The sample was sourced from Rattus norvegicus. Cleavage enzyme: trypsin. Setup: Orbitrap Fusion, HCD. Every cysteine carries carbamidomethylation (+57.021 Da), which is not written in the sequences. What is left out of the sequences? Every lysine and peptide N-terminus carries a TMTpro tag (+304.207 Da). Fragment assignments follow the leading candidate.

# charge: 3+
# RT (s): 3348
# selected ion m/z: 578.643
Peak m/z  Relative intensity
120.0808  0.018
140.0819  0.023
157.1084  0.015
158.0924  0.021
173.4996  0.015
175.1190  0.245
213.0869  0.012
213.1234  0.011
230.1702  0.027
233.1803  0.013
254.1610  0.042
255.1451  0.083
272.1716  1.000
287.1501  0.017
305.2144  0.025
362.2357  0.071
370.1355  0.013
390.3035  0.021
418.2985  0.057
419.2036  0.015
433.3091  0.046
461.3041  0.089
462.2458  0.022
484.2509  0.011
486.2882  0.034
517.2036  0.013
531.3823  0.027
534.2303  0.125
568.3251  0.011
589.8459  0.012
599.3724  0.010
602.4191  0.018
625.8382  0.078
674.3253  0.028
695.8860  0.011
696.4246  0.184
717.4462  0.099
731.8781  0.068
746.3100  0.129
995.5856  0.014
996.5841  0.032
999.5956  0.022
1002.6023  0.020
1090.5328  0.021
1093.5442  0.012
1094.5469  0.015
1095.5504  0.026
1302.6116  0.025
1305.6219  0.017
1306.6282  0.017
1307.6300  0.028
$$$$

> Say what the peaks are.
* 175.1190 = y1
* 272.1716 = y2
* 484.2509 = y4
* 418.2985 = b1
* 531.3823 = b2
* 602.4191 = b3
* 717.4462 = b4
* 568.3251 = b7++
* 625.8382 = b8++
* 731.8781 = b10++
* 157.1084 = y1-H2O
* 158.0924 = y1-NH3
* 254.1610 = y2-H2O
* 255.1451 = y2-NH3
* 1002.6023 = b6-H2O
* 390.3035 = a1
* 213.0869 = int. DP
* 419.2036 = int. DFR
* 534.2303 = int. DFRD
* 120.0808 = F immonium
* 305.2144 = tag ion

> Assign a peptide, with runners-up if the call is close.
- LIADFRDDPDPR [very strong]

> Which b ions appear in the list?
b1, b2, b3, b4, b7, b8 and b10.

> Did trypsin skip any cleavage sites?
Missed cleavages: 1; C-terminal to R6.

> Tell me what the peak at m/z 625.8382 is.
The ion observed at m/z 625.8382 is b8++. It represents the first 8 residues (LIADFRDD), charge 2+.